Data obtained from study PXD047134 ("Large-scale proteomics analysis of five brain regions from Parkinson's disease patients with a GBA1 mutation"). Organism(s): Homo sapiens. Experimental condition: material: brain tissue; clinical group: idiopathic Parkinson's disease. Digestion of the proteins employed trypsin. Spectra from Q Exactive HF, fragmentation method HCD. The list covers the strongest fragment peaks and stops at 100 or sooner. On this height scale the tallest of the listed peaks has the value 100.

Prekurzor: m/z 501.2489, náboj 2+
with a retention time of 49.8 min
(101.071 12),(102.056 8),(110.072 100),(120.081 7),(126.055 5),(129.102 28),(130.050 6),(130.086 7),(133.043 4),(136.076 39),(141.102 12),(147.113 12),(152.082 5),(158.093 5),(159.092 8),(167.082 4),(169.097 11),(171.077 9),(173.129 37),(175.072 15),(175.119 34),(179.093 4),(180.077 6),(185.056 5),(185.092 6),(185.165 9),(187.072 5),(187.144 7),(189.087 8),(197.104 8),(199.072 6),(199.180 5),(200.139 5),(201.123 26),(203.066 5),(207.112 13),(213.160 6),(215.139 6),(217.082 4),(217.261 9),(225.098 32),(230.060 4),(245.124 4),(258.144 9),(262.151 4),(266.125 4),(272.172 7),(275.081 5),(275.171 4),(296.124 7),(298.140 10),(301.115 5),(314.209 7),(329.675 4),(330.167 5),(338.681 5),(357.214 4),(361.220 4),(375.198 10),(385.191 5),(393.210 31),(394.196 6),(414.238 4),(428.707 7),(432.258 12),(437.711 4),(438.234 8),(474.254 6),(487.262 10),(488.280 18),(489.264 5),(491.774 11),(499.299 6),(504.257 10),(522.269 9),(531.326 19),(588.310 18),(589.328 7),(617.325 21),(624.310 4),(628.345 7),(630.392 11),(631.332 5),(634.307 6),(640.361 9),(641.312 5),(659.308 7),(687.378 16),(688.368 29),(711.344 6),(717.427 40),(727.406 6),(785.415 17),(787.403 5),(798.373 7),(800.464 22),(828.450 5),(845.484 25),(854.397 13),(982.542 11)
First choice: ESPAELAER - 99%
Calculated mass: 1000.4825 Da
Mass error: +0.7 ppm
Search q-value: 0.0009
Residues the ladder does not order: E1-S2, A7-E8
Fragment ions: 175.12 = y1, 375.20 = y3, 488.28 = y4, 617.33 = y5, 688.37 = y6, 785.42 = y7, 393.21 = y7^2, 217.08 = b2, 158.09 = y1-17, 199.07 = b2-18, 296.12 = b3-18, 102.06 = a1, 189.09 = a2
Likely interfering peptide: HSPSIHQSVVAVSR (3+, m/z 501.94): 225.10 = b2, 262.15 = y2, 361.22 = y3, 432.26 = y4, 522.27 = b5, 531.33 = y5, 630.39 = y6, 717.43 = y7, 845.48 = y8, 982.54 = y9